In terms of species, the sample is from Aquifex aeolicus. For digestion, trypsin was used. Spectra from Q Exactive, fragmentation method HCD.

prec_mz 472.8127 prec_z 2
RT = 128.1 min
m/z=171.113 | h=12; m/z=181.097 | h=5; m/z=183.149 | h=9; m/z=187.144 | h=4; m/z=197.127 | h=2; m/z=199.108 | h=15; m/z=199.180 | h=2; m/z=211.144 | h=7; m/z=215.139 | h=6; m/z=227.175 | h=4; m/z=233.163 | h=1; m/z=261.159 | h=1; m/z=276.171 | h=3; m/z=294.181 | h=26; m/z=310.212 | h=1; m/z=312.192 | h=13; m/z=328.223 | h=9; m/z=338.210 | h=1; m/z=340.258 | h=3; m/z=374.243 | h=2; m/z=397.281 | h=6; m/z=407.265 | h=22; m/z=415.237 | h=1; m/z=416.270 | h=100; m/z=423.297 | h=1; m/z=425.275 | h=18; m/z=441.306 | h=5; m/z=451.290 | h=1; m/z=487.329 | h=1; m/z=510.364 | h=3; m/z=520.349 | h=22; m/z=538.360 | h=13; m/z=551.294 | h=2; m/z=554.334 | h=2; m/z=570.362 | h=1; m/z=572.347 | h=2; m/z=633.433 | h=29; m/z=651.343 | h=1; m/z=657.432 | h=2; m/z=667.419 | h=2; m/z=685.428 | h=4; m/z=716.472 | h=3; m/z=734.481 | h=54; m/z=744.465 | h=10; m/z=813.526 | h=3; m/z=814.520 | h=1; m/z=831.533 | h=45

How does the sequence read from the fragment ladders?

Precursor at m/z 472.8127 and 2+, hence neutral mass 943.611 Da.

The y-ion series, read from the C-terminus, with a start of 19.018 (water plus a proton):
y2 294.181: +275.163 = a gap (could be F + K, in either order)
y3 407.265: +113.084 = L/I
y4 520.349: +113.084 = L/I
y5 633.433: +113.084 = L/I
y6 734.481: +101.048 = T
y7 831.533: +97.052 = P
From the final y ion to the full peptide (MH+): 113.09 = L/I

From a start of one proton (1.007), the b ions read from the N-terminal end:
b2 211.144: +210.137 = a gap (could be L/I + P, in either order)
b3 312.192: +101.048 = T
b4 425.275: +113.083 = L/I
b5 538.360: +113.085 = L/I
Remaining mass between the last b ion and MH+ - H2O: 388.25 = a gap of unknown composition

Reading, N- to C-terminus: LPTLLL[275.163] (unresolved stretches are given as masses). Read L as L or I.

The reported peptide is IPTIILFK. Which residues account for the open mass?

- FK: calculated 275.163, observed 275.163
Its calculated mass is 943.611 Da, and the precursor gives 943.611.

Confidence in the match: 99%
Ion assignments: int. PT-CO 171.113; int. PT-H2O 181.097; a2 183.149; int. TI-CO 187.144; int. TI-H2O 197.127; int. PT 199.108; int. II-CO 199.180; b2 211.144; int. TI 215.139; int. II 227.175; int. LF-CO 233.163; int. LF 261.159; y2-H2O 276.171; y2 294.181; int. TII-H2O 310.212; b3 312.192; int. TII 328.223; int. IIL 340.258; int. ILF 374.243; a4 397.281; y3 407.265; y7++ 416.270; b4 425.275; int. TIIL 441.306; int. IILF 487.329; a5 510.364; y4 520.349; b5 538.360; y5 633.433; int. PTIILF 685.428; y6-H2O 716.472; y6 734.481; y7-H2O 813.526; y7 831.533